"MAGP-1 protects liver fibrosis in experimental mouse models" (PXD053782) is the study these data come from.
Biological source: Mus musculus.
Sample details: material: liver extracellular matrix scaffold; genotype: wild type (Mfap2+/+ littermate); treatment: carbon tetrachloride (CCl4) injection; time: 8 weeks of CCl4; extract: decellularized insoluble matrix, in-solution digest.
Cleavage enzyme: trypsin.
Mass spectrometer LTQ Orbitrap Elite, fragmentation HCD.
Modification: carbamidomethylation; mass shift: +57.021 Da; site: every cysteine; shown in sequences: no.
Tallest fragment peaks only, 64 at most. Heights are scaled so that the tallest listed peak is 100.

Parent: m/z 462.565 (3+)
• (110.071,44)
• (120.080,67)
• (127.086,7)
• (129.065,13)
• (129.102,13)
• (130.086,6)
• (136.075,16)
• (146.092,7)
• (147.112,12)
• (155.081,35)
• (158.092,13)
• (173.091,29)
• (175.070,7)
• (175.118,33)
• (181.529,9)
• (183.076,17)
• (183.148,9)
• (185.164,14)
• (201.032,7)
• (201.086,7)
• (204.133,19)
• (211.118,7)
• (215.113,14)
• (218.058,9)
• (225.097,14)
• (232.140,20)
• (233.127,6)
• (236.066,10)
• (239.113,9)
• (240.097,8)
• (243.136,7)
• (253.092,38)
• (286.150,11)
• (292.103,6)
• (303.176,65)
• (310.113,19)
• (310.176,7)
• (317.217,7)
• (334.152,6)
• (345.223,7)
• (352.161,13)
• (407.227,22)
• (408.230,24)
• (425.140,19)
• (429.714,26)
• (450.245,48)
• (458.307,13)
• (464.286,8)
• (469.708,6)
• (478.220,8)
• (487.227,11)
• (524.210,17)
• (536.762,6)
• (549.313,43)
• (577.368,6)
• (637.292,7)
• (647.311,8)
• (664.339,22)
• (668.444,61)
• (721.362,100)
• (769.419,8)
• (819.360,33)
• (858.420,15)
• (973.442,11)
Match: EALVDHGDVFAGR - secure, 99%
PTMs: none; Explained intensity: 64%; Backbone bonds with an ion: 11 of 12; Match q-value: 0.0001; Source protein: Cytochrome P450 2C54 (Cyp2c54, Q6XVG2); Protein's organism: Mus musculus; Precursor neutral mass: 1384.673 Da
Peaks accounted for: 175.118 (y1+), 232.140 (y2+), 303.176 (y3+), 450.245 (y4+), 549.313 (y5+), 664.339 (y6+), 721.362 (y7+), 858.420 (y8+), 429.714 (y8++), 973.442 (y9+), 487.227 (y9++), 536.762 (y10++), 201.086 (b2+), 158.092 (y1-NH3+), 215.113 (y2-NH3+), 286.150 (y3-NH3+), 478.220 (y9-H2O++), 183.076 (b2-H2O+), 647.311 (b6-H2O+), 819.360 (b8-H2O+), 173.091 (a2+), 129.065 (int. AG), 225.097 (int. DH-CO), 253.092 (int. DH), 310.113 (int. DHG), 352.161 (int. VDH), 425.140 (int. DHGD), 110.071 (imm. H), 120.080 (imm. F)